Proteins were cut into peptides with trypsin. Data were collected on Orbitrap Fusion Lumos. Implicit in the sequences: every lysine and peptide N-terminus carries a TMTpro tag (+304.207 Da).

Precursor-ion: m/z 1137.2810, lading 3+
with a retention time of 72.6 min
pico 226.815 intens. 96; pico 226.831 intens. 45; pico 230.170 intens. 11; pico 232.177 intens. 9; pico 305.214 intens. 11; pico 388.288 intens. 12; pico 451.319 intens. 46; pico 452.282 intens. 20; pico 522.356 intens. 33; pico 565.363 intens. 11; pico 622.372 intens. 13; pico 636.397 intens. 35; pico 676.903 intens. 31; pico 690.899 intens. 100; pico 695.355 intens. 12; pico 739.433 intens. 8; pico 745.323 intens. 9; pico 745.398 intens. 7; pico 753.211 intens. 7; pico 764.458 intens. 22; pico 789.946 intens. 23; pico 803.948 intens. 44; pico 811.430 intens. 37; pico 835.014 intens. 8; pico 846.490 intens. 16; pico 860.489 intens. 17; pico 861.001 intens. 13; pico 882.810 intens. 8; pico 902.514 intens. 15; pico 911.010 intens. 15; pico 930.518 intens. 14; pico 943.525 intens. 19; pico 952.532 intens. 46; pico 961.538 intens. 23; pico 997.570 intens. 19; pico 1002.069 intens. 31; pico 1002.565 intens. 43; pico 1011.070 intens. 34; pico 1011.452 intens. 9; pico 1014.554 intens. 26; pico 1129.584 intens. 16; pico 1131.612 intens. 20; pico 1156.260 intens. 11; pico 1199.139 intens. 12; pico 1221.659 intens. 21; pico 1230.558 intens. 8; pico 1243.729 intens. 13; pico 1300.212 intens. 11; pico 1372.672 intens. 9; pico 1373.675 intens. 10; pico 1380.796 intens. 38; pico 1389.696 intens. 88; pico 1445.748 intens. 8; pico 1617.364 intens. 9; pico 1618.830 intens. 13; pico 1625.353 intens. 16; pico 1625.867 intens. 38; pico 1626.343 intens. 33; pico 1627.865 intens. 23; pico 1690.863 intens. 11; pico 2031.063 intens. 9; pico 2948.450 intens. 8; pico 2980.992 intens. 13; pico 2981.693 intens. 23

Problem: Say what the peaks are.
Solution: 690.899 -> b_6 2+; 1389.696 -> y_9; 952.532 -> b_11-H2O 2+; 451.319 -> y_1; 803.948 -> b_8 2+; 1002.565 -> b_12-NH3 2+; 1380.796 -> b_6; 811.430 -> b_4; 636.397 -> y_3; 1011.070 -> b_12 2+; 522.356 -> y_2; 1002.069 -> b_12-H2O 2+; 1014.554 -> y_6; 961.538 -> b_11 2+; 764.458 -> y_4; 452.282 -> b_1; 1131.612 -> precursor-NH3 3+; 860.489 -> b_9 2+; 1129.584 -> y_7; 911.010 -> b_10 2+; 1243.729 -> b_5; 622.372 -> b_5 2+; 695.355 -> y_9 2+; 1300.212 -> y_17 2+; 1690.863 -> y_12; 565.363 -> b_2; 305.214 -> tag ion; 1373.675 -> y_9-NH3 iso1; 1372.672 -> y_9-NH3; 739.433 -> b_7 2+

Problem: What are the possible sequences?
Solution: FIMDKHPEITTVPYDSYQNAK
Confidence: almost certain, 99%

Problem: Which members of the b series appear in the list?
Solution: b1, b2, b4, b5, b6, b7, b8, b9, b10, b11 and b12.

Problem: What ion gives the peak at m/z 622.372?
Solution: The peak at m/z 622.372 comes from b_5 2+, that is, the first 5 residues (FIMDK), charge 2+.

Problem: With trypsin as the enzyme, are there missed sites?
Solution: Uncut after K5; total 1.

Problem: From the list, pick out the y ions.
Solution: y1, y2, y3, y4, y6, y7, y9, y12 and y17.